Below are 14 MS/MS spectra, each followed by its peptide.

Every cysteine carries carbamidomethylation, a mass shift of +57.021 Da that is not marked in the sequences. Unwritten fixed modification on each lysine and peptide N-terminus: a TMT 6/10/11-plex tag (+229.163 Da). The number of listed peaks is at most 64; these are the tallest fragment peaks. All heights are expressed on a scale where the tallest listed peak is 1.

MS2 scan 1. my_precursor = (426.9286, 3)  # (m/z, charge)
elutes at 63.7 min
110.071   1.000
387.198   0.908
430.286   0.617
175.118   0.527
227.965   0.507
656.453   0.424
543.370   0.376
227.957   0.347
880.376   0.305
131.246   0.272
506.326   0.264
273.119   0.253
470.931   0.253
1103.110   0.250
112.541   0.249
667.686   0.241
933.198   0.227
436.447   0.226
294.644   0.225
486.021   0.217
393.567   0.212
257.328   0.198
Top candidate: LSLLVHPDR
Reliability: very high, 98%
PTMs: only the fixed ones; Chemical formula: C55[13C]4H100N15[15N]O15; Cleavages seen: 5 of 8; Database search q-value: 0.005; Neutral mass: 1277.764 Da; Residues whose order the peaks leave open: L1-S2, V5-H6, P7-D8
Peak annotations: 110.071 Imm-H, 175.118 y1, 273.119 y2-NH3, 387.198 y3, 430.286 b2, 543.370 b3, 656.453 b4

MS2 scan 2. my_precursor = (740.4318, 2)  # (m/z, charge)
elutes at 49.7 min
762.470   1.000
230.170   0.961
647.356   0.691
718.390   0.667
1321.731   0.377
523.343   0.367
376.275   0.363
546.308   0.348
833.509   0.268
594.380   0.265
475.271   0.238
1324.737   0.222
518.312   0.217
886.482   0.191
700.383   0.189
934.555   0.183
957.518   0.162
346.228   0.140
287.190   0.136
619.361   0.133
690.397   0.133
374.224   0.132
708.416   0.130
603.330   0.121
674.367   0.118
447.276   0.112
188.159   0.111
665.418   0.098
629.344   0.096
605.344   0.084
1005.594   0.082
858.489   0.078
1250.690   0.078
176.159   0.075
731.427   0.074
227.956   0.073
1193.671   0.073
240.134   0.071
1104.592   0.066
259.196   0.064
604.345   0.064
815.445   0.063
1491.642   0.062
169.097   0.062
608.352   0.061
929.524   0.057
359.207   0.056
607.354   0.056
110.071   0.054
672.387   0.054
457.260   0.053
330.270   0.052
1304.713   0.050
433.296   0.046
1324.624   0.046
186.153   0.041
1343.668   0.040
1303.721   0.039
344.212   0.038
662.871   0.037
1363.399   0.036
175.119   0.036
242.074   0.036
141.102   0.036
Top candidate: GSTATAPAAFK
Reliability: very high, 99%
PTMs: only the fixed ones; Chemical formula: C61[13C]8H112N14[15N]2O19; Cleavages seen: 10 of 10; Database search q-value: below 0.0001; Neutral mass: 1478.849 Da; Residues whose order the peaks leave open: none
Peak annotations: 141.102 internal AP-CO, 169.097 internal AP, 230.170 tag ion, 240.134 internal APA, 259.196 a1, 287.190 b1, 346.228 a2, 374.224 b2, 376.275 y1, 447.276 a3, 457.260 b3-H2O, 475.271 b3, 518.312 a4, 523.343 y2, 546.308 b4, 594.380 y3, 619.361 a5, 629.344 b5-H2O, 647.356 b5, 665.418 y4, 690.397 a6, 700.383 b6-H2O, 718.390 b6, 731.427 precursor-H2O^2, 762.470 y5, 815.445 b7, 833.509 y6, 858.489 a8, 886.482 b8, 929.524 a9, 934.555 y7, 957.518 b9, 1005.594 y8, 1104.592 b10, 1193.671 y10

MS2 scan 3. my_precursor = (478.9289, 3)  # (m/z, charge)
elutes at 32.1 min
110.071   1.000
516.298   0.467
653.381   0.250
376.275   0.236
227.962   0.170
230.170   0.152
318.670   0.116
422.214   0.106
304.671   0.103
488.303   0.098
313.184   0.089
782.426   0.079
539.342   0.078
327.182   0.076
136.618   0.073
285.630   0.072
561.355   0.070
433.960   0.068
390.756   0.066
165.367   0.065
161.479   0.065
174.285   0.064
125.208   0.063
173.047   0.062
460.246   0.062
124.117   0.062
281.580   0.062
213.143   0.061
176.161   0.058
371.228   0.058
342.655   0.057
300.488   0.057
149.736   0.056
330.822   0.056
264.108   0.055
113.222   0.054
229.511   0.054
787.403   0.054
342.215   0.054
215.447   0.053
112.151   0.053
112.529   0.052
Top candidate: GTQHENYK
Reliability: very high, 99%
PTMs: only the fixed ones; Chemical formula: C57[13C]8H101N15[15N]2O19; Cleavages seen: 5 of 7; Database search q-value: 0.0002; Neutral mass: 1433.765 Da; Residues whose order the peaks leave open: G1-Q3
Peak annotations: 110.071 Imm-H, 230.170 tag ion, 318.670 b4-NH3^2, 327.182 b4^2, 376.275 y1, 460.246 y5^2, 488.303 a3, 516.298 b3, 539.342 y2, 653.381 y3, 782.426 y4

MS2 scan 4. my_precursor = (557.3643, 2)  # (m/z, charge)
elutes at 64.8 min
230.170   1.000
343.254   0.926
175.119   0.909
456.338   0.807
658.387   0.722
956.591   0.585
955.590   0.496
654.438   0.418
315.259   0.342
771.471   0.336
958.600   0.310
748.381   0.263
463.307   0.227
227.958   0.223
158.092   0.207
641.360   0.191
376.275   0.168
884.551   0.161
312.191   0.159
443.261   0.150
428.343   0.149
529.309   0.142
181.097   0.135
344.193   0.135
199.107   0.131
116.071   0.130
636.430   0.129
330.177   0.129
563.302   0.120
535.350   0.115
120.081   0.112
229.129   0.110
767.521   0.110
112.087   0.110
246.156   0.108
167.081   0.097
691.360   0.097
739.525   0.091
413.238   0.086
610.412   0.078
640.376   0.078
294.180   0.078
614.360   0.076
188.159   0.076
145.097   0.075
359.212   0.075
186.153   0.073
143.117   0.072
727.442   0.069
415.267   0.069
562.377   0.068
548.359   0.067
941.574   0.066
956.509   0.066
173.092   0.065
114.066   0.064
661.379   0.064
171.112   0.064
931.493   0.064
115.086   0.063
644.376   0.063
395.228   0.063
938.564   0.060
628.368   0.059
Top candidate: LIPTITAR
Reliability: high, 95%
PTMs: only the fixed ones; Chemical formula: C48[13C]4H93N12[15N]O13; Cleavages seen: 6 of 7; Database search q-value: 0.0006; Neutral mass: 1112.714 Da; Residues whose order the peaks leave open: P3-T4
Peak annotations: 112.087 Imm-R-NH3, 145.097 internal TA-CO, 158.092 y1-NH3, 171.112 internal PT-CO, 173.092 internal TA, 175.119 y1, 181.097 internal PT-H2O, 199.107 internal PT, 229.129 y2-NH3, 230.170 tag ion, 246.156 y2, 294.180 internal IPT-H2O, 312.191 internal IPT, 315.259 a1, 330.177 y3-NH3, 343.254 b1, 413.238 internal PTIT, 428.343 a2, 443.261 y4-NH3, 456.338 b2, 548.359 precursor-H2O^2, 636.430 b4-H2O, 640.376 y6-H2O, 641.360 y6-NH3, 654.438 b4, 658.387 y6, 739.525 a5, 767.521 b5, 771.471 y7

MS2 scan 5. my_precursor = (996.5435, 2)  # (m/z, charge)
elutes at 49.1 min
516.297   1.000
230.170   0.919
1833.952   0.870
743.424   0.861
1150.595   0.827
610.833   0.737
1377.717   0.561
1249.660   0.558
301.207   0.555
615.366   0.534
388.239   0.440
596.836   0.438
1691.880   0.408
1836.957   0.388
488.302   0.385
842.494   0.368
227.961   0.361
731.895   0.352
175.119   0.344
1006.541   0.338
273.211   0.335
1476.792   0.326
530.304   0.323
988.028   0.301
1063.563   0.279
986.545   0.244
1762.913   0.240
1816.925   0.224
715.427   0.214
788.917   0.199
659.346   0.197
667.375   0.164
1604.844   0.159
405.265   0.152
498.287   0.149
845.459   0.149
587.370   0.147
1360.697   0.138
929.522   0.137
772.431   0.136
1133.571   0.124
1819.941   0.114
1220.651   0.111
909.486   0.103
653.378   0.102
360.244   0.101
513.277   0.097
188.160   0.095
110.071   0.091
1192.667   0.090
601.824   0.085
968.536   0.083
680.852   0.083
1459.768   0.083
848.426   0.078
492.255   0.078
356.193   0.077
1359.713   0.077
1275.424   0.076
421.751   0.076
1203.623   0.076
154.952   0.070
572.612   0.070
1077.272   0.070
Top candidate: ASQVQVSGPHIENLQR
Reliability: very high, 99%
PTMs: only the fixed ones; Chemical formula: C82[13C]4H143N26[15N]O27; Cleavages seen: 15 of 15; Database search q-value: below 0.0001; Neutral mass: 1991.072 Da; Residues whose order the peaks leave open: none
Peak annotations: 110.071 Imm-H, 175.119 y1, 230.170 tag ion, 273.211 a1, 301.207 b1, 356.193 internal QVQ, 360.244 a2, 388.239 b2, 488.302 a3, 498.287 b3-H2O, 513.277 y4-NH3, 516.297 b3, 530.304 y4, 587.370 a4, 601.824 b10-H2O^2, 610.833 b10^2, 615.366 b4, 659.346 y5, 667.375 b11^2, 680.852 y12-NH3^2, 715.427 a5, 731.895 b12^2, 743.424 b5, 772.431 y6, 788.917 b13^2, 842.494 b6, 845.459 b14^2, 909.486 y7, 929.522 b7, 968.536 b8-H2O, 986.545 b8, 988.028 precursor-NH3^2, 1006.541 y8, 1063.563 y9, 1133.571 y10-NH3, 1150.595 y10, 1192.667 a10, 1203.623 b10-NH3, 1220.651 b10, 1249.660 y11, 1359.713 y12-H2O, 1360.697 y12-NH3, 1377.717 y12, 1459.768 y13-NH3, 1476.792 y13, 1604.844 y14, 1691.880 y15

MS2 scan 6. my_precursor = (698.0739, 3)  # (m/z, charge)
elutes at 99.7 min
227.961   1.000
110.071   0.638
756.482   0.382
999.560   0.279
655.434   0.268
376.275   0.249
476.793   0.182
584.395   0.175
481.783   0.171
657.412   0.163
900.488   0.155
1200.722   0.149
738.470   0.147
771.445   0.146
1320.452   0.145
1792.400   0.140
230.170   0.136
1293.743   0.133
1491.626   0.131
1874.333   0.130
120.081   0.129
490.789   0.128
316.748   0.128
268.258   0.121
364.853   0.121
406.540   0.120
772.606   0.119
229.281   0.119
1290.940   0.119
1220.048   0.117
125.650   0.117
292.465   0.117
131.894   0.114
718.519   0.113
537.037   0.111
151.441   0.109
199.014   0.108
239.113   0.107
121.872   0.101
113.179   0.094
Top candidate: LVAAATHSLVEAAQNLVR
Reliability: high, 90%
PTMs: only the fixed ones; Chemical formula: C89[13C]4H159N26[15N]O27; Cleavages seen: 7 of 17; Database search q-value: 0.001; Neutral mass: 2091.200 Da; Residues whose order the peaks leave open: L1-A4, H7-S8, A12-R18
Peak annotations: 110.071 Imm-H, 230.170 tag ion, 481.783 b8-H2O^2, 490.789 b8^2, 584.395 b4, 655.434 b5, 738.470 b6-H2O, 756.482 b6, 771.445 y7, 900.488 y8, 999.560 y9

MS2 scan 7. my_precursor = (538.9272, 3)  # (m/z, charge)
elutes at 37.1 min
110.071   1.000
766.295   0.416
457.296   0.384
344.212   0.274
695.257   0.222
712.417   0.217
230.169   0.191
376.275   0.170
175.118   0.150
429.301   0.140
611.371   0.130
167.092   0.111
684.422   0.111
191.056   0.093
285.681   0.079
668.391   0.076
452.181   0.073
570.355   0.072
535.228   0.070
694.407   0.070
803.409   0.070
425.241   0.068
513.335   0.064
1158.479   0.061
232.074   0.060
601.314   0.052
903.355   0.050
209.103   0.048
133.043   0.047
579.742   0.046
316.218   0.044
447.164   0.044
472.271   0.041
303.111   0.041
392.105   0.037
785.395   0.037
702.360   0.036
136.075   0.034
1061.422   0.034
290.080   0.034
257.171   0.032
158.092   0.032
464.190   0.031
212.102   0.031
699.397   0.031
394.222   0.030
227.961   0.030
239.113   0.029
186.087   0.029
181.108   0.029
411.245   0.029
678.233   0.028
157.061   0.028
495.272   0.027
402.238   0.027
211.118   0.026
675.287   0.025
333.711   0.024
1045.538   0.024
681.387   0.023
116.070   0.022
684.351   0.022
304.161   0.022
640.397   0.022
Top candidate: NLPGTHACACER
Reliability: very high, 99%
PTMs: only the fixed ones; Chemical formula: C62[13C]4H108N21[15N]O21S2; Cleavages seen: 11 of 11; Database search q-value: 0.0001; Neutral mass: 1613.760 Da; Residues whose order the peaks leave open: none
Peak annotations: 110.071 Imm-H, 133.043 Imm-C(cam), 158.092 y1-NH3, 175.118 y1, 181.108 internal HA-CO, 209.103 internal HA, 211.118 internal TH-CO, 230.169 tag ion, 232.074 internal AC, 239.113 internal TH, 290.080 internal CE, 303.111 internal ACA, 304.161 y2, 316.218 a1, 344.212 b1, 392.105 internal CAC, 425.241 b6^2, 429.301 a2, 447.164 y3-NH3, 452.181 y7^2, 457.296 b2, 464.190 y3, 535.228 y4, 579.742 y10^2, 611.371 b4, 678.233 y5-NH3, 684.422 a5, 694.407 b5-H2O, 695.257 y5, 712.417 b5, 766.295 y6, 903.355 y7, 1061.422 y9, 1158.479 y10

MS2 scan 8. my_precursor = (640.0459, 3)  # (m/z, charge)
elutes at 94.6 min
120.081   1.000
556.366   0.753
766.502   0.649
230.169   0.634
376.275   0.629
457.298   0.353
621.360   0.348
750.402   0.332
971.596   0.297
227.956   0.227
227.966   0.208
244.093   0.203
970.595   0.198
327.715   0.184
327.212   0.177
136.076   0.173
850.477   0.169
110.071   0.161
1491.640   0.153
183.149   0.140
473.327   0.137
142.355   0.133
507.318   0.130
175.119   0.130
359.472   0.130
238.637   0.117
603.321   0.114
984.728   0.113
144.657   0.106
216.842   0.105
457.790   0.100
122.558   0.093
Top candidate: LNVPIFGVVENMK
Reliability: very high, 99%
PTMs: only the fixed ones; Chemical formula: C83[13C]8H150N18[15N]2O22S; Cleavages seen: 8 of 12; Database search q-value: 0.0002; Neutral mass: 1917.116 Da; Residues whose order the peaks leave open: L1-N2, P4-I5, F6-G7
Peak annotations: 120.081 Imm-F, 230.169 tag ion, 244.093 internal EN, 376.275 y1, 457.298 b2, 507.318 y2, 556.366 b3, 621.360 y3, 750.402 y4, 766.502 b5, 970.595 b7

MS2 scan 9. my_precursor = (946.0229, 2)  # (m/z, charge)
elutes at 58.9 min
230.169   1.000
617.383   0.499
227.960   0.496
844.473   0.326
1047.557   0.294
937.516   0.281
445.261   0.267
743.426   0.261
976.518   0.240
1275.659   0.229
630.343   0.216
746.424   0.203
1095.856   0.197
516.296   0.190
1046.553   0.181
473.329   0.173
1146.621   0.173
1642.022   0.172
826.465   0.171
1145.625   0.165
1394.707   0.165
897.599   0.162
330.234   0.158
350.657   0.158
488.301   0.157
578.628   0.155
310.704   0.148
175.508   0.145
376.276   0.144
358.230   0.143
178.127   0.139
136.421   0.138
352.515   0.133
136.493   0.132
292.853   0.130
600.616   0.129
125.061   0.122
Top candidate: GASAGGLTMAVEGPSK
Reliability: very high, 98%
PTMs: only the fixed ones; Chemical formula: C75[13C]8H141N19[15N]2O26S; Cleavages seen: 10 of 15; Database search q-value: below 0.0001; Neutral mass: 1890.031 Da; Residues whose order the peaks leave open: G1-A2, M9-A10, G13-S15
Peak annotations: 230.169 tag ion, 330.234 a2, 358.230 b2, 376.276 y1, 445.261 b3, 488.301 a4, 516.296 b4, 617.383 y4, 630.343 b6, 743.426 b7, 746.424 y5, 826.465 b8-H2O, 844.473 b8, 937.516 precursor-NH3^2, 1046.553 b10, 1145.625 b11, 1146.621 b11 13C

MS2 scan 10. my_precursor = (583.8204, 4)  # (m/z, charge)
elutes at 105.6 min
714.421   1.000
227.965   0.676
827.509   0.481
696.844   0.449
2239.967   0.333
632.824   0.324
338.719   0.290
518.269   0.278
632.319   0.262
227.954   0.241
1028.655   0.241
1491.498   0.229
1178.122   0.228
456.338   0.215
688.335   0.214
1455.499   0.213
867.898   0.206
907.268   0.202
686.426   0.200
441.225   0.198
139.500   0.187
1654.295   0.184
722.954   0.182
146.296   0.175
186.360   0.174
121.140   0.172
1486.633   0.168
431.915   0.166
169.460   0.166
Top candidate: ILEELIEEVDEDKSGR
Reliability: high, 90%
PTMs: only the fixed ones; Chemical formula: C95[13C]8H172N22[15N]2O36; Cleavages seen: 7 of 15; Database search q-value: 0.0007; Neutral mass: 2331.252 Da; Residues whose order the peaks leave open: I1-L2, E8-V9, D10-D12, K13-R16
Peak annotations: 338.719 y4^2, 456.338 b2, 518.269 y7^2, 632.319 y9^2, 632.824 y9^2 13C, 686.426 a4, 688.335 y10-NH3^2, 696.844 y10^2, 714.421 b4, 827.509 b5

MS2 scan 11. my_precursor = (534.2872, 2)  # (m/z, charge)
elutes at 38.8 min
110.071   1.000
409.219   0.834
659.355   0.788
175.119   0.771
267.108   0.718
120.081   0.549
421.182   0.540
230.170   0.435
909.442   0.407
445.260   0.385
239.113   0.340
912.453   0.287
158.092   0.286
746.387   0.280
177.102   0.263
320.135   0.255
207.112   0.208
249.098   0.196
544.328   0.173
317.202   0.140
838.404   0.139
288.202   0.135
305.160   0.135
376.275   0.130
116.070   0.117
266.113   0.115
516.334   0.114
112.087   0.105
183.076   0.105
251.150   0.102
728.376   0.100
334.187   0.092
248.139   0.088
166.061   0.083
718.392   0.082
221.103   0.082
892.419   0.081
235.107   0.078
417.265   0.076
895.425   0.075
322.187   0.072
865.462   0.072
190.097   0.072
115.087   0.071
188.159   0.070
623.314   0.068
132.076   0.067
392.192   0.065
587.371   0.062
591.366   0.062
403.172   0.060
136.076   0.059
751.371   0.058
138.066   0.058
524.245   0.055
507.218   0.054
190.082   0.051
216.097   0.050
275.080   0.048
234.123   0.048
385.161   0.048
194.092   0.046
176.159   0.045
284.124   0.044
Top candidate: SQVDSFR
Reliability: very high, 99%
PTMs: only the fixed ones; Chemical formula: C43[13C]4H75N12[15N]O15; Cleavages seen: 6 of 6; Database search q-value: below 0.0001; Neutral mass: 1066.560 Da; Residues whose order the peaks leave open: none
Peak annotations: 112.087 Imm-R-NH3, 120.081 Imm-F, 158.092 y1-NH3, 175.119 y1, 207.112 internal SF-CO, 230.170 tag ion, 235.107 internal SF, 305.160 y2-NH3, 317.202 b1, 322.187 y2, 392.192 y3-NH3, 409.219 y3, 417.265 a2, 445.260 b2, 507.218 y4-NH3, 516.334 a3, 524.245 y4, 544.328 b3, 623.314 y5, 659.355 b4, 718.392 a5, 728.376 b5-H2O, 746.387 b5, 751.371 y6

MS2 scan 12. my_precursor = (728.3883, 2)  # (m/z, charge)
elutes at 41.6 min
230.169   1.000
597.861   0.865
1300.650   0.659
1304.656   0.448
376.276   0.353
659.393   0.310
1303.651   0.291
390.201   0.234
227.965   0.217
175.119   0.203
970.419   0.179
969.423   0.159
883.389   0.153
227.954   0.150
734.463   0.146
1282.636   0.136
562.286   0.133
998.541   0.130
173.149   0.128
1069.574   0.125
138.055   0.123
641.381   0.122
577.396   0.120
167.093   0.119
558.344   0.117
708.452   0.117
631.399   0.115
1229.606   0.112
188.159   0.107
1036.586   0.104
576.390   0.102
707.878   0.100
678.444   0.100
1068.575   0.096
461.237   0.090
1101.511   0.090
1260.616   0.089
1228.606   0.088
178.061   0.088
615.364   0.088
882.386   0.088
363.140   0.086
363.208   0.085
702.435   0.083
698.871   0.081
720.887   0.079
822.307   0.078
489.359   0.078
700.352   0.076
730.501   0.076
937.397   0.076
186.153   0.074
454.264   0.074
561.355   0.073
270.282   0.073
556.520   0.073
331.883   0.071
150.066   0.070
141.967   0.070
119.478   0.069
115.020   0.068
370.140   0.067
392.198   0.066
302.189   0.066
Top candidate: CATCGTSLK
Reliability: high, 90%
PTMs: only the fixed ones; Chemical formula: C54[13C]8H108N14[15N]2O19S2; Cleavages seen: 7 of 8; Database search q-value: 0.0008; Neutral mass: 1454.762 Da; Residues whose order the peaks leave open: G5-T6
Peak annotations: 230.169 tag ion, 376.276 y1, 390.201 b1, 461.237 b2, 489.359 y2, 562.286 b3, 576.390 y3, 734.463 y5

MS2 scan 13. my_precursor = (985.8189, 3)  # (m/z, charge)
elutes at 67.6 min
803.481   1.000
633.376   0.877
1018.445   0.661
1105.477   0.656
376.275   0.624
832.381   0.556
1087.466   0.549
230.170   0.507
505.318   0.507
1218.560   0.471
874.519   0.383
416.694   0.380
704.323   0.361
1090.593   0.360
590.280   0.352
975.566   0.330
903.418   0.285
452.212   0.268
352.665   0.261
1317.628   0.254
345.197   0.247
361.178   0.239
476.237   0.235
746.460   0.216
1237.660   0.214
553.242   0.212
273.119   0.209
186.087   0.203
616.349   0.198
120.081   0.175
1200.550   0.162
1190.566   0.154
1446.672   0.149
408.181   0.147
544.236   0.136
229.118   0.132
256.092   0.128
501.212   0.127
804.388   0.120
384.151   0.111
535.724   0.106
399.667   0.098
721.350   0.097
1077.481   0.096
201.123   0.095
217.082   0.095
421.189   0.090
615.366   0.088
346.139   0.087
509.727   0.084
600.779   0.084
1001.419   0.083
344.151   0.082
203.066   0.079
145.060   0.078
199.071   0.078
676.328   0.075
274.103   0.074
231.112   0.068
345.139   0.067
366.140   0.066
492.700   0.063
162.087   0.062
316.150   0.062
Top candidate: DMNNQADSLVESGQFDTAGIQEK
Reliability: very high, 99%
PTMs: only the fixed ones; Chemical formula: C118[13C]8H201N31[15N]2O46S; Cleavages seen: 20 of 22; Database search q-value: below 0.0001; Neutral mass: 2954.435 Da; Residues whose order the peaks leave open: S12-Q14
Peak annotations: 120.081 Imm-F, 145.060 internal SG, 186.087 internal GQ, 199.071 internal ES-H2O, 201.123 internal SL, 203.066 internal DS, 217.082 internal ES, 229.118 internal VE, 230.170 tag ion, 256.092 internal ADS-H2O, 273.119 internal SGQ, 274.103 internal ADS, 316.150 internal DSL, 345.139 internal DTAG, 345.197 b1, 376.275 y1, 476.237 b2, 505.318 y2, 590.280 b3, 615.366 y3-H2O, 616.349 y3-NH3, 633.376 y3, 676.328 a4, 704.323 b4, 746.460 y4, 803.481 y5, 804.388 a5, 832.381 b5, 874.519 y6, 903.418 b6, 975.566 y7, 1001.419 b7-NH3, 1018.445 b7, 1077.481 a8, 1087.466 b8-H2O, 1090.593 y8, 1105.477 b8, 1190.566 a9, 1200.550 b9-H2O, 1218.560 b9, 1237.660 y9, 1317.628 b10, 1446.672 b11

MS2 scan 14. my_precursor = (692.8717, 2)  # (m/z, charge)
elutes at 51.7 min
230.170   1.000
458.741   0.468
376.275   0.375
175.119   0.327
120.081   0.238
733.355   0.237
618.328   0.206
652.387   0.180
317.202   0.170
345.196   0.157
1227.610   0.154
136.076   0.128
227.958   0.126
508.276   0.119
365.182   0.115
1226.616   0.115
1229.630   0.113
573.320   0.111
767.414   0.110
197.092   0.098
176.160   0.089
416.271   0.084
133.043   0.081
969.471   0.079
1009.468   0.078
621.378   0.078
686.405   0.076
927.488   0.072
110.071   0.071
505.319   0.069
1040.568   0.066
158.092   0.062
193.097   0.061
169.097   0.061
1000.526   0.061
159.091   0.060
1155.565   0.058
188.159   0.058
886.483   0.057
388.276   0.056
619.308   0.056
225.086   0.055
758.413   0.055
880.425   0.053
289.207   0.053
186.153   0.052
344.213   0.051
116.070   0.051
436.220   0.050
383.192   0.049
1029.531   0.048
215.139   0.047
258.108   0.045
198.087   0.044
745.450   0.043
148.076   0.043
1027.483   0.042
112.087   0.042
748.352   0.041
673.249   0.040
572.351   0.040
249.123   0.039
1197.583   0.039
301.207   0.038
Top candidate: SVSDDFEK
Reliability: very high, 99%
PTMs: only the fixed ones; Chemical formula: C55[13C]8H99N11[15N]2O21; Cleavages seen: 6 of 7; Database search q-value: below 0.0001; Neutral mass: 1383.729 Da; Residues whose order the peaks leave open: S3-D4
Peak annotations: 120.081 Imm-F, 230.170 tag ion, 289.207 a1, 317.202 b1, 376.275 y1, 388.276 a2, 416.271 b2, 505.319 y2, 618.328 b4, 652.387 y3, 733.355 b5, 767.414 y4, 880.425 b6, 969.471 y6, 1009.468 b7

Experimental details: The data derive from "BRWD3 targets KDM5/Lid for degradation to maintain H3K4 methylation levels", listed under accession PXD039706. Species sampled: Drosophila melanogaster. Sample conditions: material: embryos; time: 18-24 h after egg laying; extract: anti-HA immunoprecipitation; mixed conditions: BRWD3-HA IP and Oregon-R control IP, 3 replicates each. enzyme=trypsin. Fragmentation by HCD; spectra measured on Orbitrap Fusion.